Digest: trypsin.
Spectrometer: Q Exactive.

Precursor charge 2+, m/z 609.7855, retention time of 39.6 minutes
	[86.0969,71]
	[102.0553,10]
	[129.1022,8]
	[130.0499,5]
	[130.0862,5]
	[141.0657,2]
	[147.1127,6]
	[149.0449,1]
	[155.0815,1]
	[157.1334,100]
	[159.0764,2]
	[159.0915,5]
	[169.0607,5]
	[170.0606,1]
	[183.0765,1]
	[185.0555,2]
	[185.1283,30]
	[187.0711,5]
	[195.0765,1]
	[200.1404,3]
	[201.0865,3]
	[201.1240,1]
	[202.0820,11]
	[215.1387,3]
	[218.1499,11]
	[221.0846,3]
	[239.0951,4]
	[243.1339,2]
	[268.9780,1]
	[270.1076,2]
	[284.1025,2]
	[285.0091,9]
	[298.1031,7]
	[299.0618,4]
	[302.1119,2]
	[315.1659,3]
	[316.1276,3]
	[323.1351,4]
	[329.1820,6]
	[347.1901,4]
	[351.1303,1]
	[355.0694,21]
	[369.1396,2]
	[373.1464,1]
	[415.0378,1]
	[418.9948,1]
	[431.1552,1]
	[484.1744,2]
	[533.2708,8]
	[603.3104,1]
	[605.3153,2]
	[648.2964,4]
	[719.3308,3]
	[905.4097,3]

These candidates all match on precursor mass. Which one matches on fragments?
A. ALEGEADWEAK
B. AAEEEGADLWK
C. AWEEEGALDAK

A = ALEGEADWEAK.

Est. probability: 0.99
Peak identities: 86.0969: imm(L/I), 102.0553: imm(E), 129.1022: y1-H2O, 130.0862: y1-NH3, 147.1127: y1, 157.1334: a2, 159.0764: internal EG-CO, 159.0915: imm(W), 169.0607: internal EG-H2O, 183.0765: internal EA-H2O, 185.1283: b2, 187.0711: internal EG, 200.1404: y2-H2O, 201.0865: internal EA, 201.1240: y2-NH3, 215.1387: internal LE-CO, 218.1499: y2, 243.1339: internal LE, 302.1119: internal DW, 316.1276: internal WE, 329.1820: y3-H2O, 347.1901: y3, 431.1552: internal DWE, 533.2708: y4, 648.2964: y5, 719.3308: y6, 905.4097: y8